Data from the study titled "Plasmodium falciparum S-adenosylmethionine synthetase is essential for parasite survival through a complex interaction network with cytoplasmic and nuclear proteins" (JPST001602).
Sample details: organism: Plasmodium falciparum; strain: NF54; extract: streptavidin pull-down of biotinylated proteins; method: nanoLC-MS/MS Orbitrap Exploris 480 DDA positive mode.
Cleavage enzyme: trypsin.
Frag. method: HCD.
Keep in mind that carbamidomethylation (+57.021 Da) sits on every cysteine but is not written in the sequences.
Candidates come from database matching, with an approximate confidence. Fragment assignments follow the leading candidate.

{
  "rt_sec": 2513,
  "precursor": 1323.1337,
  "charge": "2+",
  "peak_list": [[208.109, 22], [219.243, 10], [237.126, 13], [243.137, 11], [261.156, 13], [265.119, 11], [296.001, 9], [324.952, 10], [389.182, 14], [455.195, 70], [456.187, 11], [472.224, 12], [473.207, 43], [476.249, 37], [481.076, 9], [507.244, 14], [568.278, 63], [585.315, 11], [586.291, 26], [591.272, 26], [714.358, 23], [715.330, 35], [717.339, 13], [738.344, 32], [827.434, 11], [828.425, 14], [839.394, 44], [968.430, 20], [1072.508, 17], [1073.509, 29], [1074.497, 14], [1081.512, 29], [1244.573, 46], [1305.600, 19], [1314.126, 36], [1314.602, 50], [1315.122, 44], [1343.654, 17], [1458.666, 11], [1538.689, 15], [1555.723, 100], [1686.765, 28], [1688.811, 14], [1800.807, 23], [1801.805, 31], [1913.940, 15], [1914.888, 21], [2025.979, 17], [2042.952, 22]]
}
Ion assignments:
261.156 y2 +NK
476.249 y4 +SQ
591.272 y5 +D
738.344 y6 +F
839.394 y7 +T
968.430 y8 +E
1081.512 y9 +L
1244.573 y10 +Y
1343.654 y11 +V
1458.666 y12 +D
1555.723 y13 +P
1686.765 y14 +M
1800.807 y15 +N
2042.952 y17 +EL
389.182 b3 +QPY
1538.689 y13-NH3
208.109 b2-H2O
472.224 b4-H2O
473.207 b4-NH3
586.291 b5-NH3
714.358 b6-H2O
715.330 b6-NH3
827.434 b7-H2O
828.425 b7-NH3
1072.508 b9-H2O
1073.509 b9-NH3
1314.126 precursor-H2O^2
1314.602 precursor-NH3^2
265.119 internal-YT
507.244 internal-YTIE
717.339 internal-PDVYLE
1801.805 y15 13C
Best match: QPYTIELNMPDVYLETFDSQNK, probability 99%
Mods: none
Chemical formula: C118H177N27O40S
Theoretical neutral mass: 2644.2367 Da
Matched intensity: 71%